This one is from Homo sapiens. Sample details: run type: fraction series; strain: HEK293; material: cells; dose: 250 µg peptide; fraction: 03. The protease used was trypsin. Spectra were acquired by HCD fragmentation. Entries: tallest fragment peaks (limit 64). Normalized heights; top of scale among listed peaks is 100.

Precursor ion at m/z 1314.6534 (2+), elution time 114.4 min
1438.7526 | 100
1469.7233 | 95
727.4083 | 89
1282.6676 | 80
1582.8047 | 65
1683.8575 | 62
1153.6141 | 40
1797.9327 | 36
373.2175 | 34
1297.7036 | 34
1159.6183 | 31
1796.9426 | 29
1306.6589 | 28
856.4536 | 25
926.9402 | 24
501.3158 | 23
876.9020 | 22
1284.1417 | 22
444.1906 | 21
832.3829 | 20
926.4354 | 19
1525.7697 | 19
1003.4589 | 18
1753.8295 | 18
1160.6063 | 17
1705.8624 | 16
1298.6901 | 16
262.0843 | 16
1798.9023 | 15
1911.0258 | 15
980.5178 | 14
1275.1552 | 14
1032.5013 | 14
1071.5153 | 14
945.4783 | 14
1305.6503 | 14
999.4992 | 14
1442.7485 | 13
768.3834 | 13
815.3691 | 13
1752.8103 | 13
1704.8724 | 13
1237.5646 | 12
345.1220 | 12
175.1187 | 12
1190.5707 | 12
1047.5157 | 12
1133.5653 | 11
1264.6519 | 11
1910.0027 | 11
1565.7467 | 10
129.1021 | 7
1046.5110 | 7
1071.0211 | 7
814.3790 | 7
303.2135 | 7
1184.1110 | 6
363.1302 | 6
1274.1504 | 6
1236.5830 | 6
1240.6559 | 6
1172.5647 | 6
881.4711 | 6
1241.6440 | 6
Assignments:
  175.1187 y1+
  373.2175 y3+
  501.3158 y4+
  727.4083 y6+
  856.4536 y7+
  1153.6141 y10+
  1240.6559 y11+
  1438.7526 y13+
  1525.7697 y14+
  1582.8047 y15+
  1683.8575 y16+
  1796.9426 y17+
  1910.0027 y18+
  1184.1110 y22++
  262.0843 b2+
  363.1302 b3+
  832.3829 b7+
  945.4783 b8+
  1046.5110 b9+
  1190.5707 b11+
  345.1220 b3-H2O+
  444.1906 b4-H2O+
  768.3834 b7-CH4SO+
  814.3790 b7-H2O+
  815.3691 b7-NH3+
  881.4711 b8-CH4SO+
  1172.5647 b11-H2O+
  1282.6676 parent-CH4SO++
  1305.6503 parent-H2O++
  1797.9327 y17+ M+1
First choice: NM(ox)TVEQLLTGSPTSPTVEPEKPTR [99%]
Monoisotopic mass: 2627.3112 Da
Protein match: (E3-independent) E2 ubiquitin-conjugating enzyme (UBE2O, Q9C0C9)
Residues: 826-849
Species: Homo sapiens
Observed mass: 2627.292 Da
Order not shown by the fragments: N1-M2, V4-Q6, P12-T13, P15-V17, P19-E20, P22-T23